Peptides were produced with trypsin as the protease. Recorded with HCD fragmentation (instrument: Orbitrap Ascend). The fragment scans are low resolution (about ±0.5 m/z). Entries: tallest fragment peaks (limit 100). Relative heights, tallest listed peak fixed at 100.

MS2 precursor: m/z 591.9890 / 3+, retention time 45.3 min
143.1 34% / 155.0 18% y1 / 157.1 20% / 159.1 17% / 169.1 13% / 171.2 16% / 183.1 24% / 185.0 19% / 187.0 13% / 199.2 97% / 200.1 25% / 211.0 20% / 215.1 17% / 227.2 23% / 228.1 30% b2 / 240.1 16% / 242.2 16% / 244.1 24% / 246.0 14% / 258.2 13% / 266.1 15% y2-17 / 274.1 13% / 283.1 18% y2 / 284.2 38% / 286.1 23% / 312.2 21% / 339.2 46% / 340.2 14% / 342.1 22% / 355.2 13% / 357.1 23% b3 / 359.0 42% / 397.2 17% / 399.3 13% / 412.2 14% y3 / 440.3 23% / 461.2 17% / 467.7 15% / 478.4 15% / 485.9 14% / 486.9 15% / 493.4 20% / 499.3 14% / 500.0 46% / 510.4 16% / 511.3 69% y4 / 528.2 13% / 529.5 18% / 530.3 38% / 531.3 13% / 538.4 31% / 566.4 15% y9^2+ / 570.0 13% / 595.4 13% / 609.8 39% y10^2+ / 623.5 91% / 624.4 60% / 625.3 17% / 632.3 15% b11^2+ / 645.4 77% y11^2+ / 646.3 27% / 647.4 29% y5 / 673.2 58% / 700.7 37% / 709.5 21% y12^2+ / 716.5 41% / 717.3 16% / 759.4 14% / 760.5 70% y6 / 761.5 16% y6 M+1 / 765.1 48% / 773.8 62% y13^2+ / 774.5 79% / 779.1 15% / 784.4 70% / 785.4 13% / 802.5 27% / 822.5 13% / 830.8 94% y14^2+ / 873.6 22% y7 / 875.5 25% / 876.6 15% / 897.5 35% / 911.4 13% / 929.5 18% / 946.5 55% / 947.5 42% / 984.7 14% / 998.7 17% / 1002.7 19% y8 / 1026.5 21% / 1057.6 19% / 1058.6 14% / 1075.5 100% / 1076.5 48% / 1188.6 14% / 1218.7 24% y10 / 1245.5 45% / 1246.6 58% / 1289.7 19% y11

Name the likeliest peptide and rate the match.
LNEQASEEILK(+8.01)VEQK(+8.01) [secure, 99%]

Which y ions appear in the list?
y1, y2, y3, y4, y5, y6, y7, y8, y9, y10, y11, y12, y13 and y14.

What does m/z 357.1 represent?
Peak m/z 357.1 -> b3: the first 3 residues (LNE), charge 1+.

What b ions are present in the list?
b2, b3 and b11.